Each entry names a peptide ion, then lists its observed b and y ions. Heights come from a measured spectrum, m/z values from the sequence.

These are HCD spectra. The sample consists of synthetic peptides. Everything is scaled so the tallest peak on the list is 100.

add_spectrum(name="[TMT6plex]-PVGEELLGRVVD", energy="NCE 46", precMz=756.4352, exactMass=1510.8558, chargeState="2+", peakList=[(233.113, 5, "y(2)"), (327.223, 4, "b(1)"), (426.291, 23, "b(2)"), (483.313, 13, "b(3)"), (488.283, 6, "y(4)"), (545.304, 9, "y(5)"), (590.848, 13, "b(9)++"), (612.355, 40, "b(4)"), (658.388, 7, "y(6)"), (741.398, 100, "b(5)"), (771.472, 12, "y(7)"), (854.482, 53, "b(6)"), (900.515, 10, "y(8)"), (967.566, 12, "b(7)"), (1024.588, 13, "b(8)"), (1029.557, 3, "y(9)"), (1086.579, 12, "y(10)"), (1185.647, 5, "y(11)")])

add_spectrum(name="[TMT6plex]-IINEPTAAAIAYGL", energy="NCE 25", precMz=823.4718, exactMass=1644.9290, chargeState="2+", peakList=[(189.123, 14, "y(2)"), (352.187, 48, "y(3)"), (423.224, 24, "y(4)"), (456.338, 5, "b(2)"), (536.308, 10, "y(5)"), (570.381, 5, "b(3)"), (699.424, 29, "b(4)"), (897.524, 10, "b(6)"), (968.561, 19, "b(7)"), (1039.599, 38, "b(8)"), (1110.636, 100, "b(9)"), (1223.720, 48, "b(10)"), (1294.757, 43, "b(11)")])

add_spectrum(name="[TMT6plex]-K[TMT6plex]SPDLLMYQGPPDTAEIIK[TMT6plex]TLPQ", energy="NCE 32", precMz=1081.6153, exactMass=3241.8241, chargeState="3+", peakList=[(147.076, 9, "y(1)"), (244.129, 68, "y(2)"), (337.734, 3, "b(2)++"), (357.213, 5, "y(3)"), (443.774, 40, "b(4)++"), (500.316, 21, "b(5)++"), (556.858, 64, "b(6)++"), (587.428, 12, "b(1)"), (622.378, 100, "b(7)++"), (674.460, 10, "b(2)"), (703.910, 60, "b(8)++"), (767.939, 81, "b(9)++"), (796.450, 94, "b(10)++"), (815.519, 21, "y(5)"), (826.477, 60, "y(13)++"), (844.976, 8, "b(11)++"), (854.988, 3, "y(14)++"), (886.540, 18, "b(4)"), (928.603, 18, "y(6)"), (951.016, 9, "b(13)++"), (999.624, 14, "b(5)"), (1001.540, 9, "b(14)++"), (1037.058, 4, "b(15)++"), (1041.687, 8, "y(7)"), (1101.579, 9, "b(16)++"), (1112.708, 18, "b(6)"), (1158.121, 6, "b(17)++"), (1170.729, 11, "y(8)"), (1241.767, 7, "y(9)"), (1243.748, 22, "b(7)"), (1342.814, 6, "y(10)"), (1393.292, 3, "b(19)++"), (1406.812, 13, "b(8)"), (1443.816, 4, "b(20)++"), (1500.358, 5, "b(21)++"), (1534.870, 18, "b(9)"), (1548.885, 2, "b(22)++"), (1554.894, 5, "y(12)"), (1591.892, 18, "b(10)"), (1651.947, 5, "y(13)"), (1708.968, 5, "y(14)")])

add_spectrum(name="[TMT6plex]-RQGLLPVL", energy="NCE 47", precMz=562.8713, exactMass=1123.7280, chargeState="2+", peakList=[(132.102, 12, "y(1)"), (231.170, 31, "y(2)"), (328.223, 30, "y(3)"), (342.721, 80, "b(4)++"), (386.271, 40, "b(1)"), (399.263, 53, "b(5)++"), (447.790, 44, "b(6)++"), (514.330, 8, "b(2)"), (571.351, 50, "b(3)"), (684.435, 100, "b(4)"), (797.519, 45, "b(5)")])

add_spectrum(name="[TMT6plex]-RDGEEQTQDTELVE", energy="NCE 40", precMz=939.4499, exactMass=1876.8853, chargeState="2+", peakList=[(148.060, 7, "y(1)"), (247.129, 8, "y(2)"), (386.271, 4, "b(1)"), (501.298, 8, "b(2)"), (523.259, 6, "b(7)++"), (558.320, 1, "b(3)"), (587.289, 16, "b(8)++"), (644.802, 100, "b(9)++"), (687.362, 7, "b(4)"), (695.326, 22, "b(10)++"), (759.847, 44, "b(11)++"), (816.405, 12, "b(5)"), (944.464, 4, "b(6)"), (1045.511, 3, "b(7)"), (1173.570, 2, "b(8)"), (1288.597, 7, "b(9)"), (1518.687, 2, "b(11)")])

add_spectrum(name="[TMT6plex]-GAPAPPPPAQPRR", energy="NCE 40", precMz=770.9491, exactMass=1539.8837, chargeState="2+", peakList=[(175.119, 93, "y(1)"), (287.192, 50, "b(1)"), (358.229, 100, "b(2)"), (455.282, 21, "b(3)"), (508.293, 19, "y(9)++"), (526.319, 74, "b(4)"), (623.371, 18, "b(5)"), (918.527, 13, "y(8)"), (1015.580, 27, "y(9)"), (1183.669, 19, "y(11)")])

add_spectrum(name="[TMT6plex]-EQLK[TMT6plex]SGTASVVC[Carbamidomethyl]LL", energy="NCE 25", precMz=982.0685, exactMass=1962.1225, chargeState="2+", peakList=[(359.213, 3, "b(1)"), (405.217, 9, "y(3)"), (487.271, 2, "b(2)"), (504.285, 3, "y(4)"), (600.355, 2, "b(3)"), (601.861, 3, "b(7)++"), (637.379, 6, "b(8)++"), (680.895, 14, "b(9)++"), (690.385, 1, "y(6)"), (730.430, 42, "b(10)++"), (779.964, 76, "b(11)++"), (859.979, 97, "b(12)++"), (916.521, 100, "b(13)++"), (919.492, 1, "y(9)"), (957.613, 4, "b(4)"), (1006.524, 1, "y(10)"), (1044.645, 2, "b(5)"), (1101.667, 1, "b(6)"), (1273.752, 3, "b(8)"), (1360.784, 2, "b(9)"), (1363.782, 1, "y(11)"), (1459.852, 6, "b(10)"), (1558.921, 8, "b(11)"), (1604.924, 1, "y(13)")])

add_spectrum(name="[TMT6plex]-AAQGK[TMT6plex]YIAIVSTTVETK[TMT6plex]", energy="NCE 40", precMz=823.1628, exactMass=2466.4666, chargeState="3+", peakList=[(301.207, 20, "b(1)"), (372.244, 13, "b(2)"), (376.276, 49, "y(1)"), (457.795, 20, "b(5)++"), (477.323, 39, "y(2)"), (500.303, 11, "b(3)"), (539.326, 54, "b(6)++"), (557.324, 6, "b(4)"), (595.869, 76, "b(7)++"), (606.366, 31, "y(3)"), (631.387, 100, "b(8)++"), (687.929, 44, "b(9)++"), (705.434, 14, "y(4)"), (737.463, 19, "b(10)++"), (780.979, 7, "b(11)++"), (806.482, 11, "y(5)"), (831.503, 3, "b(12)++"), (907.530, 9, "y(6)"), (914.582, 4, "b(5)"), (994.562, 15, "y(7)"), (1077.646, 5, "b(6)"), (1093.630, 10, "y(8)"), (1190.730, 5, "b(7)"), (1206.714, 3, "y(9)"), (1261.767, 7, "b(8)"), (1277.751, 3, "y(10)")])

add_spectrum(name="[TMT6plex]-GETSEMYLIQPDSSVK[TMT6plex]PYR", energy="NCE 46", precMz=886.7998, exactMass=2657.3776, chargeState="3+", peakList=[(175.119, 22, "y(1)"), (287.192, 11, "b(1)"), (338.182, 2, "y(2)"), (396.750, 1, "y(4)++"), (416.234, 25, "b(2)"), (435.235, 18, "y(3)"), (517.282, 16, "b(3)"), (533.316, 6, "y(7)++"), (604.314, 22, "b(4)"), (639.356, 2, "y(9)++"), (733.357, 100, "b(5)"), (792.493, 3, "y(4)"), (864.397, 53, "b(6)"), (978.593, 1, "y(6)"), (1027.460, 18, "b(7)"), (1065.625, 10, "y(7)"), (1140.544, 4, "b(8)"), (1180.652, 1, "y(8)"), (1277.705, 5, "y(9)")])

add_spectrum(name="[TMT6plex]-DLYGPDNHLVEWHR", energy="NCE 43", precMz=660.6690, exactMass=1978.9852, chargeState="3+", peakList=[(175.119, 100, "y(1)"), (312.178, 17, "y(2)"), (345.197, 95, "b(1)"), (458.281, 91, "b(2)"), (498.257, 40, "y(3)"), (571.277, 9, "b(8)++"), (621.345, 71, "b(3)"), (627.300, 26, "y(4)"), (678.366, 71, "b(4)"), (726.368, 57, "y(5)"), (839.452, 37, "y(6)"), (890.446, 51, "b(6)"), (976.511, 14, "y(7)"), (1004.489, 38, "b(7)")])

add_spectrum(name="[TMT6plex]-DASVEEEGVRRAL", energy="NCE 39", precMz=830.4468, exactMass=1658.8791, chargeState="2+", peakList=[(336.219, 8, "y(6)++"), (345.197, 100, "b(1)"), (359.240, 20, "y(3)"), (416.234, 27, "b(2)"), (503.266, 30, "b(3)"), (602.335, 24, "b(4)"), (651.330, 7, "b(10)++"), (658.352, 54, "y(12)++"), (671.431, 20, "y(6)"), (729.381, 20, "b(11)++"), (731.377, 38, "b(5)"), (764.899, 13, "b(12)++"), (860.420, 24, "b(6)"), (929.516, 10, "y(8)"), (989.462, 16, "b(7)"), (1046.484, 14, "b(8)"), (1315.696, 11, "y(12)")])